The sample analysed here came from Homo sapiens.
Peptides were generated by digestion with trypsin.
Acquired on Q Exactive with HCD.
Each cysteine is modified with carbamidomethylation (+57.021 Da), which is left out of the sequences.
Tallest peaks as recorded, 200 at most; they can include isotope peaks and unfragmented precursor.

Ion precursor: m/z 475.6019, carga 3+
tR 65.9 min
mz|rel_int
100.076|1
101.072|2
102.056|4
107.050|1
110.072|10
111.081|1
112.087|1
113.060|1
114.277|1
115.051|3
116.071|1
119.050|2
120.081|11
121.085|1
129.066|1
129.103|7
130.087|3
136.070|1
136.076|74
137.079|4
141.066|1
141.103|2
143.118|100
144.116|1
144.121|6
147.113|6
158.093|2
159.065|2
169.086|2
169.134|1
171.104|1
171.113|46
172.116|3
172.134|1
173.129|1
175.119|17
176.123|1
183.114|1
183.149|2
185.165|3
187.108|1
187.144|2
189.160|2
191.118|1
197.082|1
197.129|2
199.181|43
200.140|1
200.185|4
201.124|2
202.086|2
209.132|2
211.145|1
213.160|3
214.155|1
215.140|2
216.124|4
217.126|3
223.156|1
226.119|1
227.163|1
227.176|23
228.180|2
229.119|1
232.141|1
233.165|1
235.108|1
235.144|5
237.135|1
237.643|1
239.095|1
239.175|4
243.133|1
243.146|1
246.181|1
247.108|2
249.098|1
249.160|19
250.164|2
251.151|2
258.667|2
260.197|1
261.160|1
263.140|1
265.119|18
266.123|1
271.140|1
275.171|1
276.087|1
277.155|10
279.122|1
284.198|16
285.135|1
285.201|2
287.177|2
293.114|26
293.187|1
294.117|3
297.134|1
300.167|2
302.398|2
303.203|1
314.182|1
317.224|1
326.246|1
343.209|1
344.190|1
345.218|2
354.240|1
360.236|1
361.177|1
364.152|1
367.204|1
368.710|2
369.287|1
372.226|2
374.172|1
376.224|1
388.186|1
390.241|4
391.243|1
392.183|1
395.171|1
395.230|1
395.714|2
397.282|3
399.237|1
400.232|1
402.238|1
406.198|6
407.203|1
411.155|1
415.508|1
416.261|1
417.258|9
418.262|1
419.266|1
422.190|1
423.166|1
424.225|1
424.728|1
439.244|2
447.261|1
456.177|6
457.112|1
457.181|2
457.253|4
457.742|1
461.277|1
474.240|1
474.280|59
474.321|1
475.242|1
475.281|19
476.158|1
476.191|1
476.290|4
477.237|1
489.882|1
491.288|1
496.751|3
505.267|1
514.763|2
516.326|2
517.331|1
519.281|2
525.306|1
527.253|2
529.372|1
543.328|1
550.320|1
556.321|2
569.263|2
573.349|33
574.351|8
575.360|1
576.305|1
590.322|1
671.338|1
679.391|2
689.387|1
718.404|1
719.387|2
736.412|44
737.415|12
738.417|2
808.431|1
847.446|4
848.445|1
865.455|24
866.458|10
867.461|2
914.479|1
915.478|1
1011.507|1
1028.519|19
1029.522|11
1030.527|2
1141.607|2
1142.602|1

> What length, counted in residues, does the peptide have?
Length: 11 residues.

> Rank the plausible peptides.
{"AVLLYEYVGK(+114.04)R": "confident"}

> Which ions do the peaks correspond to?
143.118: a2, 136.076: immonium Y, 171.113: b2, 736.412: y5, 199.181: internal LL-CO, 573.349: y4, 293.114: internal YE, 865.455: y6, 227.176: internal LL, 1028.519: y7, 249.160: internal LY-CO, 265.119: internal YE-CO, 175.119: y1, 284.198: b3, 737.415: y5 13C, 1029.522: y7 13C, 277.155: internal LY, 866.458: y6 13C, 417.258: y2, 574.351: y4 13C, 406.198: internal LYE, 456.177: internal YEY, 144.121: a2 13C, 235.144: internal YV-CO, 102.056: immonium E, 457.253: y3-NH3, 137.079: immonium Y 13C, 200.185: internal LL-CO 13C, 847.446: y6-H2O, 390.241: internal LLY, 213.160: internal VL, 294.117: internal YE 13C, 185.165: internal VL-CO, 397.282: b4, 172.116: b2 13C, 285.201: b3 13C, 738.417: y5 13C2, 287.177: y4^2, 158.093: y1-NH3, 250.164: internal LY-CO 13C, 368.710: y5^2, 209.132: y2^2, 569.263: internal LYEY, 457.181: internal YEY 13C, 719.387: y5-NH3, 1141.607: y8, 1030.527: y7 13C2, 228.180: internal LL 13C, 300.167: internal GK(+114.04), 867.461: y6 13C2, 514.763: y7^2, 519.281: internal LLYE, 556.321: y4-NH3, 424.225: y6-H2O^2, 263.140: internal YV, 848.445: y6-H2O 13C, 266.123: internal YE-CO 13C, 399.237: internal VGK(+114.04), 1142.602: y8 13C, 418.262: y2 13C, 407.203: internal LYE 13C, 424.728: y6-H2O^2 13C, 400.232: y2-NH3, 326.246: internal VLL, 391.243: internal LLY 13C, 392.183: internal EYV, 237.643: y3^2, 575.360: y4 13C2, 176.123: y1 13C, 369.287: a4, 374.172: internal EYV-H2O, 112.087: immonium R-NH3, 689.387: b6, 388.186: internal LYE-H2O